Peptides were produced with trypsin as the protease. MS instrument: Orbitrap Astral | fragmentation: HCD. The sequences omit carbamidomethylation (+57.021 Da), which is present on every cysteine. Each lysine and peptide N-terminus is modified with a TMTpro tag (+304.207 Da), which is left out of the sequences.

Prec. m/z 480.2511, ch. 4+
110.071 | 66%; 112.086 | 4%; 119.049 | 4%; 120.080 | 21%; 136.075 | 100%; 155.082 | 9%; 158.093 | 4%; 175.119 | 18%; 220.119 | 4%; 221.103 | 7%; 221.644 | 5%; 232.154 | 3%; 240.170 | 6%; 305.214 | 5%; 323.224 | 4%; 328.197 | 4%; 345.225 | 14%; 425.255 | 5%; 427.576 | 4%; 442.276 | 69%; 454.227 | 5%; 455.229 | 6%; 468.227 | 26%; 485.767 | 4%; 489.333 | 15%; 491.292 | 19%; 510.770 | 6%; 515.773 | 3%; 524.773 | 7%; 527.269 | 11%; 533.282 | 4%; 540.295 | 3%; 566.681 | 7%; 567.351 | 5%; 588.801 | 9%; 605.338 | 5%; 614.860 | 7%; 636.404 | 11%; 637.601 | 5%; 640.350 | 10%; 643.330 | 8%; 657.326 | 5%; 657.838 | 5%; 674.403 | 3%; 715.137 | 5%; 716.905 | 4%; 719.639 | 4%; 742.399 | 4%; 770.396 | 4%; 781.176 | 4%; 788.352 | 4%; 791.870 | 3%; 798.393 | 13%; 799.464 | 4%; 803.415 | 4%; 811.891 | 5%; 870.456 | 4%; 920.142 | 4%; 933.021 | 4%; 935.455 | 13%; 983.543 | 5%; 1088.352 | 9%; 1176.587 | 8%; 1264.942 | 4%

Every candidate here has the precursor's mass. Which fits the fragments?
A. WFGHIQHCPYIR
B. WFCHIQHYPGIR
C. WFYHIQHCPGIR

The answer is B, WFCHIQHYPGIR. Matches among the b and y ions: 2 for A, 16 for B and 5 for C.

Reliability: 0.99
Explained peaks: 110.071 Imm-H, 112.086 Imm-R-NH3, 120.080 Imm-F, 136.075 Imm-Y, 155.082 internal PG, 158.093 y_1-NH3, 175.119 y_1, 221.644 y_4(2+), 305.214 tag ion, 328.197 y_3-NH3, 345.225 y_3, 425.255 y_4-NH3, 442.276 y_4, 468.227 b_4(2+), 491.292 b_1, 515.773 b_5-H2O(2+), 524.773 b_5(2+), 588.801 b_6(2+), 605.338 y_5, 657.326 b_7(2+), 742.399 y_6, 770.396 a_3, 798.393 b_3, 870.456 y_7, 935.455 b_4, 983.543 y_8, 1176.587 b_6